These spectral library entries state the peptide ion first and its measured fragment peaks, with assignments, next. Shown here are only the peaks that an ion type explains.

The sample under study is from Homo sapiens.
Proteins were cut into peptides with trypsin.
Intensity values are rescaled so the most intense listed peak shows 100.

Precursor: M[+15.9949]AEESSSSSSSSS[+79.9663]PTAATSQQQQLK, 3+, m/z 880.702
430.231 Th, 15 (y7^2)
516.285 Th, 26 (y9^2)
516.322 Th, 19 (y4)
551.799 Th, 12 (y10^2)
552.296 Th, 13 (y10^2 M+1)
564.191 Th, 23 (b5)
644.368 Th, 16 (y5)
734.348 Th, 20 (y13^2)
734.853 Th, 25 (y13^2 M+1)
772.440 Th, 16 (y6)
821.377 Th, 13 (y15^2)
859.462 Th, 65 (y7)
874.706 Th, 36 (p-H2O^3)
951.927 Th, 23 (y18^2)
960.511 Th, 75 (y8)
1031.552 Th, 93 (y9)
1102.576 Th, 13 (y10)
1211.520 Th, 22 (y23^2)
1300.690 Th, 89 (y12)
1591.552 Th, 35 (b16-H2O)
1680.599 Th, 34 (b17)
2640.117 Th, 100 (p)
Confidence: 0.85